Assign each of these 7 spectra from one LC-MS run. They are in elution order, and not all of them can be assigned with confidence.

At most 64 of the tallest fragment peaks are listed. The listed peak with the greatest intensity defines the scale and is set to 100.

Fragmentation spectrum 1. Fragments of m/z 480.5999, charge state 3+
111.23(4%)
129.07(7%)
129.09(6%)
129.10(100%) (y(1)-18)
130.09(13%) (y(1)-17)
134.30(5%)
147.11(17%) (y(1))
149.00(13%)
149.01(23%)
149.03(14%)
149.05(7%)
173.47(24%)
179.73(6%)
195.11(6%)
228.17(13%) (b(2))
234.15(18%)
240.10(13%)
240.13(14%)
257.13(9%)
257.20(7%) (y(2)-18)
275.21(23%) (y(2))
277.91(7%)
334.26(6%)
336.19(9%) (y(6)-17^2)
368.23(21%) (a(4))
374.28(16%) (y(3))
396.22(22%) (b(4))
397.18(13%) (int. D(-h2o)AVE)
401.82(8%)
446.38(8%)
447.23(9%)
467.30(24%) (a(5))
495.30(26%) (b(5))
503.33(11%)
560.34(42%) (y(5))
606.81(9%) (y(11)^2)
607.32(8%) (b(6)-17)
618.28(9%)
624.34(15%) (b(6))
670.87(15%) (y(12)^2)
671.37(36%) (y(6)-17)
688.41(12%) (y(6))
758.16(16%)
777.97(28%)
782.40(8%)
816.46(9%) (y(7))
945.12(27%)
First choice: VKD(-h2o)AVEQQGEVKK [85%]
PTMs: dehydration on D3; Molecular formula: C62H106N18O21

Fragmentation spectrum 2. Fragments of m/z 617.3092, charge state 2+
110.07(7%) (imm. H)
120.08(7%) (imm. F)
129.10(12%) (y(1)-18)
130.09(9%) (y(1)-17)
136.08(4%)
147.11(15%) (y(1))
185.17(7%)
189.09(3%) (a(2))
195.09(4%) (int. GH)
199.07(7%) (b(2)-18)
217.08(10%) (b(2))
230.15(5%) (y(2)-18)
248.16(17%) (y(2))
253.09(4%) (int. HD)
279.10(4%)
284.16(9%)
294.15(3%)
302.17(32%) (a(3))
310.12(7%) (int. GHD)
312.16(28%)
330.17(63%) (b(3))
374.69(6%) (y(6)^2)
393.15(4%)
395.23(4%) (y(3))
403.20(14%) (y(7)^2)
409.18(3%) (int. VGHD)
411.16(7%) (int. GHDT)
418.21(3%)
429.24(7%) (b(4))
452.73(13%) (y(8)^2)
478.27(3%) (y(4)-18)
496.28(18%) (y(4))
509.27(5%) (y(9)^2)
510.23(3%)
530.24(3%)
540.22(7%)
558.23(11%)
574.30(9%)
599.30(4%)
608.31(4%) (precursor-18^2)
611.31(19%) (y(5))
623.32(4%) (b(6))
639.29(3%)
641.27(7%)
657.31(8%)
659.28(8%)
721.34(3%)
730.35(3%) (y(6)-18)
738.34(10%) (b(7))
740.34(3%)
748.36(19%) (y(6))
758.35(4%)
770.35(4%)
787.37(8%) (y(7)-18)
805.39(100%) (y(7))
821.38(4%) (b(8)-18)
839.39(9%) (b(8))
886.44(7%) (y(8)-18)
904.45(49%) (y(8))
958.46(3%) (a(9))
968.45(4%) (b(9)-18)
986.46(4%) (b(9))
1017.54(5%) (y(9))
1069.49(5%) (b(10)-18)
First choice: (fo)-STLVGHDTFTK [90%]
PTMs: formylation on the N-terminus; Molecular formula: C54H84N14O19

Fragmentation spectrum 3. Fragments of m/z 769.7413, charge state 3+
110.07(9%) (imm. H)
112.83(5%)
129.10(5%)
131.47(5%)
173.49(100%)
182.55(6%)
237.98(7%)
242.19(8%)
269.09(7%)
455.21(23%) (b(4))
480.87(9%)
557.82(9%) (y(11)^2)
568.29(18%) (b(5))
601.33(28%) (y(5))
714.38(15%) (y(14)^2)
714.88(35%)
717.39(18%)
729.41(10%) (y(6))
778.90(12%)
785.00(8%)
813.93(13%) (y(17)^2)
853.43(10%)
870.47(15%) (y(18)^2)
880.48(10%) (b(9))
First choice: (fo)-FAAHLIAGAPSEGSGALKPELSR [30%]

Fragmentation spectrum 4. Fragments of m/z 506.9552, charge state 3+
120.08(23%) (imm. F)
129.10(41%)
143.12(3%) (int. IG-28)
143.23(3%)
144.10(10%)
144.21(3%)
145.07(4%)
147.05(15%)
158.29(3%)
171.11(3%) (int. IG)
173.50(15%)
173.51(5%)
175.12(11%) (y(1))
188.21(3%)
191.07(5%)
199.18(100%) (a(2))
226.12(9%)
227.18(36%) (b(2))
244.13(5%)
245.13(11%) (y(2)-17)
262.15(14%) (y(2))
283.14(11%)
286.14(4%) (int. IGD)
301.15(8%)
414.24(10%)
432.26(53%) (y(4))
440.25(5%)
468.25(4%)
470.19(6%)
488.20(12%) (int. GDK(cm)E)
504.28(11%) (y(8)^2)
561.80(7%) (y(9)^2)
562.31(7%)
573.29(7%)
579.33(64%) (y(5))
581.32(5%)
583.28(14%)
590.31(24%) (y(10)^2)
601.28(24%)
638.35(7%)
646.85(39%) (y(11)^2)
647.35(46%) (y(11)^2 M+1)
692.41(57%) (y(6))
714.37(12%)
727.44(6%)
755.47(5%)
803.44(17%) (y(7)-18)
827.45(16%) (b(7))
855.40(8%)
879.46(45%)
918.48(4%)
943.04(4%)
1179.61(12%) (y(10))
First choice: LIIGDK(cm)EIFGISR [65%]

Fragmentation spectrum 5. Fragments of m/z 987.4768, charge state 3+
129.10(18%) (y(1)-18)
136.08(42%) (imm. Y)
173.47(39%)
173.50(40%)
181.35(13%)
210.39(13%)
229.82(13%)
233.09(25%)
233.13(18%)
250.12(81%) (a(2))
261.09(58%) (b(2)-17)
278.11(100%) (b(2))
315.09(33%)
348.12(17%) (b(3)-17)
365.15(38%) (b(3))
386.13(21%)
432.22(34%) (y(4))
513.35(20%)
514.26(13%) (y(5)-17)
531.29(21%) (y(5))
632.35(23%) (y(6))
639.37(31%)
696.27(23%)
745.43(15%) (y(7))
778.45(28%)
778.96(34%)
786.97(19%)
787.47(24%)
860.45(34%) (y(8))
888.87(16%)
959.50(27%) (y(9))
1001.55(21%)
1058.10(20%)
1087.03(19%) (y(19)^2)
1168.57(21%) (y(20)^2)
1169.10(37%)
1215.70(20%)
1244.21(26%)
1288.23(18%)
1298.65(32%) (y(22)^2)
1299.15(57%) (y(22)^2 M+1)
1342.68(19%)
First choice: NYSPYYNTIDDLK(cm)DQIVDLTVGNNK [30%]

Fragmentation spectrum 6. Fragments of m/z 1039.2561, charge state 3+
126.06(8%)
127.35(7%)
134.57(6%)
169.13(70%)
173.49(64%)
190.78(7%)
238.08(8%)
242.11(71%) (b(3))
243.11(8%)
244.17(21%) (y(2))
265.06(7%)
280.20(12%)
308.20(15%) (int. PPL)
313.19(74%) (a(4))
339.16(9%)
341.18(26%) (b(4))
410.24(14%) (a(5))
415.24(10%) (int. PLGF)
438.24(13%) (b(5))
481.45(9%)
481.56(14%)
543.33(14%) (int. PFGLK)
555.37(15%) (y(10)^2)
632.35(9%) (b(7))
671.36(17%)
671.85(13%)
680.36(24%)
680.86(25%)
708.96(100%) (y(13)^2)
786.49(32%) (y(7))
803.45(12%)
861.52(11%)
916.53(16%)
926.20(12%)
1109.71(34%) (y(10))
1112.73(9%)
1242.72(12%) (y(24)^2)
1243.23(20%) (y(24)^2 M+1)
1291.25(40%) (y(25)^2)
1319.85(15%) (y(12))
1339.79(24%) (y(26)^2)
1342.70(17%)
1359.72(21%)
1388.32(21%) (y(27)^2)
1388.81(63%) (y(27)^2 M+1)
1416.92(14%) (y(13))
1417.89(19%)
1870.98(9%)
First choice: SGPVPPPPPLGFLGGQNSPPLPILPFGLKPK [90%]
PTMs: none; Molecular formula: C151H235N35O36

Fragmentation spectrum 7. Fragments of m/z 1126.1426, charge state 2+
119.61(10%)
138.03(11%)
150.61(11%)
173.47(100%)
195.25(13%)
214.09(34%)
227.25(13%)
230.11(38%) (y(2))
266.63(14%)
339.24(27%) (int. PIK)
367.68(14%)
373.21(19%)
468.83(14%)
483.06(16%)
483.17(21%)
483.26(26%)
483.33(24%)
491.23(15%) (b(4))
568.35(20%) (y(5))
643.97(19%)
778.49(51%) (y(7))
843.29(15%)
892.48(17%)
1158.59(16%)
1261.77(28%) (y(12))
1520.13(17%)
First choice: FM(ox)PVSSLIVGVDLVPIKPLPN [90%]
PTMs: oxidation on M2; Molecular formula: C106H175N23O28S

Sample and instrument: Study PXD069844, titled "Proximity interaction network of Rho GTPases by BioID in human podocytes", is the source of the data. Taxonomy: Homo sapiens. Recorded for this sample: material: immortalized podocytes, streptavidin pulldown. Protein cleavage by trypsin. Spectrometer: Orbitrap Fusion.